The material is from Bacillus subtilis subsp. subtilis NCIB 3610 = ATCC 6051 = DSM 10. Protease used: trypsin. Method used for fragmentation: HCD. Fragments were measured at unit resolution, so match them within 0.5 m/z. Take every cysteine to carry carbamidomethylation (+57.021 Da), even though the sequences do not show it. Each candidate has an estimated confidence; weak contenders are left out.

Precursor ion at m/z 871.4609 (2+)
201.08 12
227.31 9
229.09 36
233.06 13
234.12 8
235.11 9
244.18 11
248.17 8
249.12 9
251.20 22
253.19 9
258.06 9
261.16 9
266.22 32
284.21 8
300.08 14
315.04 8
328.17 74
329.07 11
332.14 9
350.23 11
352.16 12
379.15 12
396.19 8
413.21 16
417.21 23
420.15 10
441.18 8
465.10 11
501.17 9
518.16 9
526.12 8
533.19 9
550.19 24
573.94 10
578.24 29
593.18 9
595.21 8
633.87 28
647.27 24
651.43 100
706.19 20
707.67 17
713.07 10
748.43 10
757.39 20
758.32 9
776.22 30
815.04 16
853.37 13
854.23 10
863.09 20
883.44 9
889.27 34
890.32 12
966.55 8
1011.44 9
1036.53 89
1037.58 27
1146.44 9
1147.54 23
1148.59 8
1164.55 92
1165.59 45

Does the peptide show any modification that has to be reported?
No, none to report.

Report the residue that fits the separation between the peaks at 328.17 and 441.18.
The spacing of 113.01 matches leucine or isoleucine (L/I), whose residue mass is 113.08.

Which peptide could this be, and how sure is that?
#1 IDVIHQFIETEIER (confidence 0.99)

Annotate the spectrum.
* 417.21 = y3
* 647.27 = y5
* 776.22 = y6
* 889.27 = y7
* 1036.53 = y8
* 1164.55 = y9
* 651.43 = y10++
* 757.39 = y12++
* 815.04 = y13++
* 229.09 = b2
* 328.17 = b3
* 441.18 = b4
* 578.24 = b5
* 706.19 = b6
* 853.37 = b7
* 966.55 = b8
* 1147.54 = y9-NH3
* 201.08 = a2
* 300.08 = a3
* 413.21 = a4
* 550.19 = a5
* 890.32 = y7 M+1
* 1037.58 = y8 M+1
* 1148.59 = y9-NH3 M+1
* 1165.59 = y9 M+1

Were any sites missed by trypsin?
Missed cleavages: none.

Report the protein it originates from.
Uncharacterized protein YcgL (ycgL, P94389), residues 211 to 224.